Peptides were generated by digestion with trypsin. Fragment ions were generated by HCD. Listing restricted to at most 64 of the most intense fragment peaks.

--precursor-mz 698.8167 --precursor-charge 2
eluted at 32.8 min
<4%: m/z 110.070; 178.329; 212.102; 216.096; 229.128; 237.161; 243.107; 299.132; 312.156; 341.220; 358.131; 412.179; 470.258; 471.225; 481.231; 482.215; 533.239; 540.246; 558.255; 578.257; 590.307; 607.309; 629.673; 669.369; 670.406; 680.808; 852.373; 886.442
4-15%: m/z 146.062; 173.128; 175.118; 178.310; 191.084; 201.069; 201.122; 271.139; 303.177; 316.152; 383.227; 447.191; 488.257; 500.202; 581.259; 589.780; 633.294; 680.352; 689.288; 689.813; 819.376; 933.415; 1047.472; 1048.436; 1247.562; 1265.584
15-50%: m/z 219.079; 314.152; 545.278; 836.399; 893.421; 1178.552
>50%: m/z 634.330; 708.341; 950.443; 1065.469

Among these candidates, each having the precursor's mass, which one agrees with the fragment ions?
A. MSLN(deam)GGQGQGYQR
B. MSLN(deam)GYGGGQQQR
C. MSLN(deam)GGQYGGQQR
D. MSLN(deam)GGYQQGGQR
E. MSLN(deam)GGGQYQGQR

The answer is C. The number of matched b and y ions is 15 for A, 12 for B, 17 for C, 14 for D and 14 for E.

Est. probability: 0.99
Identified fragments: 173.128 is internal SL-CO | 175.118 is y1 | 191.084 is a2 | 201.069 is b2-H2O | 201.122 is internal SL | 219.079 is b2 | 243.107 is internal GGQ | 303.177 is y2 | 314.152 is b3-H2O | 316.152 is internal SLN(deam) | 447.191 is b4 | 488.257 is y4 | 533.239 is y10²⁺ | 545.278 is y5 | 589.780 is y11²⁺ | 633.294 is y12²⁺ | 689.288 is b7 | 689.813 is precursor-H2O²⁺ | 708.341 is y6 | 819.376 is y7-NH3 | 836.399 is y7 | 893.421 is y8 | 933.415 is y9-NH3 | 950.443 is y9 | 1048.436 is y10-NH3 | 1065.469 is y10 | 1178.552 is y11 | 1265.584 is y12